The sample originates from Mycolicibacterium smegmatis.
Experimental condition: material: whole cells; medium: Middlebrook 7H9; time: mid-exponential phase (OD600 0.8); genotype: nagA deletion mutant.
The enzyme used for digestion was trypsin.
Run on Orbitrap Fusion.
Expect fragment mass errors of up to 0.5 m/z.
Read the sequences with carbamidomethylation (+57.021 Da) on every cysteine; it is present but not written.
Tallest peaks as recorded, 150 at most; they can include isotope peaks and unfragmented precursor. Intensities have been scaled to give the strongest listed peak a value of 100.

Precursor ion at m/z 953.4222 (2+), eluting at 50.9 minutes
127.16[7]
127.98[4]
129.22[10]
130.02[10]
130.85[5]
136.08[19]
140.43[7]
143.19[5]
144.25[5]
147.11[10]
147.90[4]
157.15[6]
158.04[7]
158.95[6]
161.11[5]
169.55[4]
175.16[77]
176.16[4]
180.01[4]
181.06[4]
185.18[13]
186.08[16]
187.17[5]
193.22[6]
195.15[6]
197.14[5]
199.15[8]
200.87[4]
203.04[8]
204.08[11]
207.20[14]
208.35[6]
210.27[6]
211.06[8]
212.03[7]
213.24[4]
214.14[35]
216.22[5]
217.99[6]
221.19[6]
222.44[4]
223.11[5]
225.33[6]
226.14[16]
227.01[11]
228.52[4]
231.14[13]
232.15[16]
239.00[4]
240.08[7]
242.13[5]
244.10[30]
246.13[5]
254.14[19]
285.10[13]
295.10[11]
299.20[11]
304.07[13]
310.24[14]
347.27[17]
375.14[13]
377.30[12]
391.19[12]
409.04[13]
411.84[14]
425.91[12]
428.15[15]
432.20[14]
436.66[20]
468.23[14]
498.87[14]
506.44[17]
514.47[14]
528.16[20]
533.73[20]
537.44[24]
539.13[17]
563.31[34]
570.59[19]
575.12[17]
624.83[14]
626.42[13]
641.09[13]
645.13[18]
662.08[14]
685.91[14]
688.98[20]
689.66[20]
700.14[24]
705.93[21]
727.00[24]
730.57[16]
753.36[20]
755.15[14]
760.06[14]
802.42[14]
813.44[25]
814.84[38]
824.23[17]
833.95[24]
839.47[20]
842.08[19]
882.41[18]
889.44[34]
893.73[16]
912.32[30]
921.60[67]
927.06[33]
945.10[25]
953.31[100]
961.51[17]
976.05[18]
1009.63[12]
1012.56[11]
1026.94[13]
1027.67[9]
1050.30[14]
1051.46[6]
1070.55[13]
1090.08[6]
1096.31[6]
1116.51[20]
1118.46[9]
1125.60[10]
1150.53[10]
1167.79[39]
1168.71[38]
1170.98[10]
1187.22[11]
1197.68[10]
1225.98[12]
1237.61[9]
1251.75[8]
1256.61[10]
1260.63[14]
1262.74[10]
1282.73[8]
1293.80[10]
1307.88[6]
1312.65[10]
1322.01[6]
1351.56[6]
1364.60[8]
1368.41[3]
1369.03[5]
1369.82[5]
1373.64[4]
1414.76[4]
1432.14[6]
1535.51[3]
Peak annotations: 175.16 y(1)+ +R | 304.07 y(2)+ +E | 375.14 y(3)+ +A | 563.31 y(5)+ +GM | 813.44 y(7)+ +LH | 1070.55 y(9)+ +WA | 1167.79 y(10)+ +P | 295.10 b(2)+ +FM(ox) | 409.04 b(3)+ +N | 157.15 y(1)-H2O+ | 1150.53 y(10)-NH3+ | 391.19 b(3)-H2O+
ID: FM(ox)NESNPWALHGMAER
Est. probability: 0.99
Runners-up: -
PTMs: oxidation on M2
Calculated mass: 1904.8298 Da
Precursor error: +0.0 ppm
Bond coverage: 9 of 15
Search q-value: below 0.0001
Source protein: Cobaltochelatase, CobN subunit (cobN, A0QZ17)
Position in protein: 1162-1177
Taxon: Mycolicibacterium smegmatis
Observed mass: 1904.830 Da
Order not shown by the fragments: F1-M2, E4-N6, W8-A9, L10-H11, G12-M13